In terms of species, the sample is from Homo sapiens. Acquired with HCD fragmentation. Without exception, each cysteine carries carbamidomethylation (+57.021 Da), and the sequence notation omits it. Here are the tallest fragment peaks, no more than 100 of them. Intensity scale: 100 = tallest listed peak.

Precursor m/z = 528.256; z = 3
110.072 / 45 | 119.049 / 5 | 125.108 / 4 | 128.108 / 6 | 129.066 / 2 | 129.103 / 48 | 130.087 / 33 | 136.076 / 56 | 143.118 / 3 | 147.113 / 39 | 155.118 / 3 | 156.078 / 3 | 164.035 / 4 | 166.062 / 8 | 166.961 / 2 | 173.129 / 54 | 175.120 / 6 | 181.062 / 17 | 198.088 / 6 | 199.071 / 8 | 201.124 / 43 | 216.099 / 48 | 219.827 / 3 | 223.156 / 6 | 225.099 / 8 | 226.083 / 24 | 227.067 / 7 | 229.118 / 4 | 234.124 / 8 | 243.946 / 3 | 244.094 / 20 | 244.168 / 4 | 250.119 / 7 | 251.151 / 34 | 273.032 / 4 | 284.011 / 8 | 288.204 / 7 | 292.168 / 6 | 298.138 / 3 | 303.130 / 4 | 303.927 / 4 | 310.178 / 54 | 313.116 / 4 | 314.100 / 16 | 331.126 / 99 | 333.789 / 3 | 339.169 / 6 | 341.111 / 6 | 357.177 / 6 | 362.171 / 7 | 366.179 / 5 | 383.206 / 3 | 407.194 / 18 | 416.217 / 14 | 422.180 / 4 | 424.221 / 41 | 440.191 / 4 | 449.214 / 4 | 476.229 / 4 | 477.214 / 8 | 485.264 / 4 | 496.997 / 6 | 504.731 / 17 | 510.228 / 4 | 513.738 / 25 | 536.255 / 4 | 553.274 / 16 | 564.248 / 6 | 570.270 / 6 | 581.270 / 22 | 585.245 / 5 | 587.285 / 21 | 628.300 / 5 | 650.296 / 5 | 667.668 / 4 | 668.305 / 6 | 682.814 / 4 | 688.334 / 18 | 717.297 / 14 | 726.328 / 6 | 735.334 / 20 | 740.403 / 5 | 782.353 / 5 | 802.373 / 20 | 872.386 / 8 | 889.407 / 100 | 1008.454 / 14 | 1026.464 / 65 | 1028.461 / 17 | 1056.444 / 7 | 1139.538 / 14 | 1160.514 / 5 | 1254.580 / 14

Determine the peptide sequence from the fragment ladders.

In neutral form, the 3+ precursor at m/z 528.256 has a mass of 1581.746 Da.

Beginning at water plus a proton (19.018), read the y ions from the C-terminus:
y1 147.113: +128.095 = K
y2 310.178: +163.065 = Y
y3 424.221: +114.043 = N
y4 587.285: +163.064 = Y
y5 688.334: +101.049 = T
y6 802.373: +114.039 = N
y7 889.407: +87.034 = S
y8 1026.464: +137.057 = H
y10 1254.580: +228.116 = a gap that fits D + L/I, or E + V (order open)
Between the last y ion and the whole peptide (MH+): 328.17 = an unassigned stretch

Partial sequence: <328.17><228.116>HSNTYNYK.

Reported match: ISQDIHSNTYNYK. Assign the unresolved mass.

The gap of 328.17 is ISQ, calculated 328.175.
The gap of 228.116 is DI, calculated 228.111.
The peptide's calculated mass is 1581.742 Da.

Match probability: 0.99
Peak annotations:
110.072 → Imm-H
129.103 → y1-H2O
130.087 → y1-NH3
136.076 → Imm-Y
147.113 → y1
173.129 → a2
198.088 → internal SQ-H2O
201.124 → b2
216.099 → internal SQ
223.156 → internal IH-CO
225.099 → internal HS
229.118 → internal DI
244.094 → internal QD
251.151 → internal IH
292.168 → y2-H2O
303.130 → internal SNT
310.178 → y2
313.116 → internal SQD-H2O
331.126 → internal SQD
339.169 → b6-NH3^2+
357.177 → internal QDI
366.179 → internal DIH
407.194 → y3-NH3
424.221 → y3
440.191 → internal HSNT
504.731 → y8-H2O^2+
513.738 → y8^2+
587.285 → y4
682.814 → y11-H2O^2+
688.334 → y5
726.328 → y12-H2O^2+
735.334 → y12^2+
802.373 → y6
872.386 → y7-NH3
889.407 → y7
1008.454 → y8-H2O
1026.464 → y8
1254.580 → y10